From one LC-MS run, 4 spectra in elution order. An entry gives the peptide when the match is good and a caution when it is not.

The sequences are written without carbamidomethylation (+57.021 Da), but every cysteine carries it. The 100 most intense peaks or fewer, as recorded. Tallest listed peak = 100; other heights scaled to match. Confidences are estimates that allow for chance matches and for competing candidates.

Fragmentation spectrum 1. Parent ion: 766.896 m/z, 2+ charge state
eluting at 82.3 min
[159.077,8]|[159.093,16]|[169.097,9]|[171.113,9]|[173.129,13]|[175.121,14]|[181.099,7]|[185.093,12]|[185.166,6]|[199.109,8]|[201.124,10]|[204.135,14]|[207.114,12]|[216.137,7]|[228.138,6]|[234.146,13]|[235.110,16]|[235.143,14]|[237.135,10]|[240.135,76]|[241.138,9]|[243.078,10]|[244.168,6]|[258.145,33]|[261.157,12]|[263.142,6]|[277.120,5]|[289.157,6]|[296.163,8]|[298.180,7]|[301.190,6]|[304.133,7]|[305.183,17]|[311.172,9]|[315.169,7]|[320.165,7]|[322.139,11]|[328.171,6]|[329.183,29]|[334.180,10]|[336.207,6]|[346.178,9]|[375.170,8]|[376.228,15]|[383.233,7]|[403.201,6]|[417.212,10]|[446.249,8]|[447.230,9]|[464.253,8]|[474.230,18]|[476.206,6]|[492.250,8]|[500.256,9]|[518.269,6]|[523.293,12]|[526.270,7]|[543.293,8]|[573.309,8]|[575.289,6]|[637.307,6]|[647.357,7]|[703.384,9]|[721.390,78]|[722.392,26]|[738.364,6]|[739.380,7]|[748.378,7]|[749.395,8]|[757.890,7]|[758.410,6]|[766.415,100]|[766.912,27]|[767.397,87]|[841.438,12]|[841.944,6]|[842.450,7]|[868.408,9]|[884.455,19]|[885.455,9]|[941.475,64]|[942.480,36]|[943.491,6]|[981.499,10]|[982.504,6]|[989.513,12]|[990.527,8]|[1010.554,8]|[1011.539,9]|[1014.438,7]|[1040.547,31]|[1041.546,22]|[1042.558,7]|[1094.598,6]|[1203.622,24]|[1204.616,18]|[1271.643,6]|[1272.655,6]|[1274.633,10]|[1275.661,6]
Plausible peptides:
- GTVAYVGYPTFATGK at M+1 [99%]
Molecular formula: C72H106N16O21
Peak labels: y7 = 721.390, b3-H2O = 240.135, y9 = 941.475, y9 M+1 = 942.480, b3 = 258.145, y10 = 1040.547, b4 = 329.183, y7 M+1 = 722.392, y11 = 1203.622, y10 M+1 = 1041.546, y8 = 884.455, y11 M+1 = 1204.616, b5-H2O = 474.230, y3 = 305.183, internal AY = 235.110, internal YV-CO = 235.143, y2 = 204.135, internal TV-CO = 173.129, internal AY-CO = 207.114, y5 = 523.293, internal VGYP = 417.212, internal TV = 201.124, internal VAY = 334.180, y12 = 1274.633, y7-H2O = 703.384, b3-H2O M+1 = 241.138, internal VA = 171.113, b4-H2O = 311.172, internal PTF = 346.178, y8 M+1 = 885.455, a5 = 464.253, b5 = 492.250, internal PT = 199.109, b6-H2O = 573.309, b2 = 159.077, precursor-NH3++ = 757.890, y10 M+2 = 1042.558, internal PT-H2O = 181.099, internal PTFATG = 575.289, y9 M+2 = 943.491, a4 = 301.190, internal YV = 263.142

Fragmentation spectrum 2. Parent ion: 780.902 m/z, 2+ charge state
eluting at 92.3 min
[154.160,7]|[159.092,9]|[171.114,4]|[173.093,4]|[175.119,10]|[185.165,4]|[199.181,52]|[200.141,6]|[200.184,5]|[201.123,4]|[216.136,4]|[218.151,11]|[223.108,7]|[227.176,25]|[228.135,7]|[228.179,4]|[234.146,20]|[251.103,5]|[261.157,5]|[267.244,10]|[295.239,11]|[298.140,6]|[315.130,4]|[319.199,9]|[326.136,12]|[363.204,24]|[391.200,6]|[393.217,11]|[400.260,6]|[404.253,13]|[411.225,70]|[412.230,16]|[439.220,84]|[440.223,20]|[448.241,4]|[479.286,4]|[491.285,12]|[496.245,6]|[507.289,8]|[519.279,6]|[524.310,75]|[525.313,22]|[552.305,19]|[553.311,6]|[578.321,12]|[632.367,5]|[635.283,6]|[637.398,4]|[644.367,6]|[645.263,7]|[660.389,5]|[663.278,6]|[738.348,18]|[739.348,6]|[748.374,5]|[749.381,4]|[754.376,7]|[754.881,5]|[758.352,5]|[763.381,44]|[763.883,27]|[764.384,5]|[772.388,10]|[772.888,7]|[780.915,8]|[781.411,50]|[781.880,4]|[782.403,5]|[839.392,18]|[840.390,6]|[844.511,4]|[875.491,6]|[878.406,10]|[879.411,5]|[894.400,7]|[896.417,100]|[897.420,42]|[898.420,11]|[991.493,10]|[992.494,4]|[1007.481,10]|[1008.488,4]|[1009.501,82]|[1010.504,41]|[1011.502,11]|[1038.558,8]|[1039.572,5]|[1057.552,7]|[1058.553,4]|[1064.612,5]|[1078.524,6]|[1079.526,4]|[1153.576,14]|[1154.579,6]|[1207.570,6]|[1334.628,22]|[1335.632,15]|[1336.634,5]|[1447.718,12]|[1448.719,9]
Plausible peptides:
- ILD[-18.0106]DILGTCSSGISK [45%]
- ILDD[-18.0106]ILGTCSSGISK [45%]
Localization is not certain.
Peak labels (first sequence): y9 = 896.417, b4 = 439.220, y10 = 1009.501, a5 = 524.310, a4 = 411.225, a2 = 199.181, y9 M+1 = 897.420, y10 M+1 = 1010.504, b2 = 227.176, a5 M+1 = 525.313, y13 = 1334.628, y2 = 234.146, b4 M+1 = 440.223, b5 = 552.305, y7 = 738.348, y8 = 839.392, a4 M+1 = 412.230, y13 M+1 = 1335.632, y4 = 404.253, y5 = 491.285, y6 = 578.321, internal LD[-18.0106]D = 326.136, y14 = 1447.718, y10 M+2 = 1011.502, y9 M+2 = 898.420, precursor-NH3++ = 772.388, y9-H2O = 878.406, y10-H2O = 991.493, y14 M+1 = 1448.719, precursor-NH3++ M+1 = 772.888, y8 M+1 = 840.390, b5 M+1 = 553.311, y10-H2O++ = 496.245, y7 M+1 = 739.348, y13 M+2 = 1336.634, y9-H2O M+1 = 879.411, a2 M+1 = 200.184, b2 M+1 = 228.179, y10-H2O M+1 = 992.494, y2-H2O = 216.136, internal LG = 171.114, internal IS = 201.123

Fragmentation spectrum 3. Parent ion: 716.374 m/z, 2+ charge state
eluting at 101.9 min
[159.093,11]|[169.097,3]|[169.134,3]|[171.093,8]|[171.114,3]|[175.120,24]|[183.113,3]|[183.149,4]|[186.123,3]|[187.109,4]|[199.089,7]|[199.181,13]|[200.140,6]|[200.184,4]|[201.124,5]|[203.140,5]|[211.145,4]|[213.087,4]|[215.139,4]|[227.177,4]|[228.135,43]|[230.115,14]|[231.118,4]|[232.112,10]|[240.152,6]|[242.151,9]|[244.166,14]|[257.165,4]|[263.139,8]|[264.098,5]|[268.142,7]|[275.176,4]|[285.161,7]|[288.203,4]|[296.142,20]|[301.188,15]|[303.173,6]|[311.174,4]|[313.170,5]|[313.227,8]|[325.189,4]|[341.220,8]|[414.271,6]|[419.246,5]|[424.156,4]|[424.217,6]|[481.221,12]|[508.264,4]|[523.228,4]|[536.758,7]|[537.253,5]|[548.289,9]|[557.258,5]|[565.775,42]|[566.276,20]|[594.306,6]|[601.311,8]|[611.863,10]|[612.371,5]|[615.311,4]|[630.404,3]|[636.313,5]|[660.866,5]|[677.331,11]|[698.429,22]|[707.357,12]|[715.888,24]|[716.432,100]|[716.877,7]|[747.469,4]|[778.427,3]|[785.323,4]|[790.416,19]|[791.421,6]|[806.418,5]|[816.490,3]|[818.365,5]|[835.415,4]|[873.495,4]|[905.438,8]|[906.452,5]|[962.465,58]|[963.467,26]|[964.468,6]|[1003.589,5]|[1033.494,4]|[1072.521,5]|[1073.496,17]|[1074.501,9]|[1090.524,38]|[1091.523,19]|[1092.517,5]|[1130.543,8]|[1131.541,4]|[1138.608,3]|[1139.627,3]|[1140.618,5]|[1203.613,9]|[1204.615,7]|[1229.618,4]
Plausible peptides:
- GGLLQGDIEEMIR at M+1 [99%]
Molecular formula: C60H103N17O21S
Taxon: Bombyx mori
Peak labels: y8 = 962.465, b3 = 228.135, y9 = 1090.524, y8 M+1 = 963.467, y1 = 175.120, y9 M+1 = 1091.523, y6 = 790.416, y9-NH3 = 1073.496, precursor-NH3++ = 707.357, y5 = 677.331, y4 = 548.289, y9-NH3 M+1 = 1074.501, y10 = 1203.613, y7 = 905.438, b4 = 341.220, a4 = 313.227, y10 M+1 = 1204.615, y9-H2O++ = 536.758, a3 = 200.140, y8 M+2 = 964.468, y6 M+1 = 791.421, y3 = 419.246, y9 M+2 = 1092.517, y9-H2O = 1072.521, y9-NH3++ = 537.253, y2 = 288.203

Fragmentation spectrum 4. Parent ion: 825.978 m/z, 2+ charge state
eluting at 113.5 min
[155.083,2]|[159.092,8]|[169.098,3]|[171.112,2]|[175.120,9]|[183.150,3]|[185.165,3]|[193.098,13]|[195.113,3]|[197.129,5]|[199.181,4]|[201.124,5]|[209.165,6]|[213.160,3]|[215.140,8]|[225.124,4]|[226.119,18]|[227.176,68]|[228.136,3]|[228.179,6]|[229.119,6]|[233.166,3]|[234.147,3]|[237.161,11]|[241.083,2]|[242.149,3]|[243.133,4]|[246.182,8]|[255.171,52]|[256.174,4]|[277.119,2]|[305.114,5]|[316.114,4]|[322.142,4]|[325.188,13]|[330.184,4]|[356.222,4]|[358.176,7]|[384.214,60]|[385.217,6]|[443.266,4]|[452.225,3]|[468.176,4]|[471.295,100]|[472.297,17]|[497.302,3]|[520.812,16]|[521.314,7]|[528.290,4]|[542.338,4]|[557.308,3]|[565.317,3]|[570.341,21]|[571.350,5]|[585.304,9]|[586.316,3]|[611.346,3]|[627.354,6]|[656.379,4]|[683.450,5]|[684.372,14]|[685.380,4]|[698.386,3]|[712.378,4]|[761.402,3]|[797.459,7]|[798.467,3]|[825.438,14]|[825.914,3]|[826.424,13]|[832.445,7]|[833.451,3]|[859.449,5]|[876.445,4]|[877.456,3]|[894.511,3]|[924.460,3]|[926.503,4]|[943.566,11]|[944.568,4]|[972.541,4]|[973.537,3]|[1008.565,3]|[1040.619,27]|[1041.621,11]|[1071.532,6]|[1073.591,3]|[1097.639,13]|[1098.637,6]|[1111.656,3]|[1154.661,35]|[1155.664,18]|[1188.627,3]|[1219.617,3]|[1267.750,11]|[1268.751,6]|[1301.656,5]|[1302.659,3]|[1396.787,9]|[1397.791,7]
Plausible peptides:
- [+42.0106]-LVEIGGPPYLVPQVK [85%]
- another sequence or form [15%]
Molecular formula: C79H127N17O21
Taxon: Bombyx mori
Peak labels: y4 = 471.295, a2 = 227.176, b3 = 384.214, b2 = 255.171, y11 = 1154.661, y9 = 1040.619, internal PQ = 226.119, y11 M+1 = 1155.664, y4 M+1 = 472.297, y9++ = 520.812, y10 = 1097.639, internal VPQ = 325.188, y8 = 943.566, y12 = 1267.750, y9 M+1 = 1041.621, b2-H2O = 237.161, y13 = 1396.787, y2 = 246.182, internal EI-CO = 215.140, internal PPY = 358.176, y9++ M+1 = 521.314, y13 M+1 = 1397.791, internal VE = 229.119, y10 M+1 = 1098.637, y12 M+1 = 1268.751, b3 M+1 = 385.217, a2 M+1 = 228.179, internal VP = 197.129, internal VE-CO = 201.124, y6 = 683.450, b2 M+1 = 256.174, a3 = 356.222, y8 M+1 = 944.568, internal EI-H2O = 225.124, internal EI = 243.133, internal PYLVPQ = 698.386, internal LV-CO = 185.165, internal QV = 228.136, internal PP = 195.113, internal LV = 213.160, b4 = 497.302, b6 = 611.346, internal IG = 171.112, internal GP = 155.083

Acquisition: Biological source: Bombyx mori. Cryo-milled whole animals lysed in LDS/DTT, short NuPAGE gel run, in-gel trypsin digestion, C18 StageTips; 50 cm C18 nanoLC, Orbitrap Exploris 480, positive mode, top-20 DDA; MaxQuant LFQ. Recorded for this sample: material: whole animal; time: pupa, day 3 post-pupation; stage: pupa. Digestion enzyme: trypsin. Data were collected with HCD fragmentation on Orbitrap Exploris 480.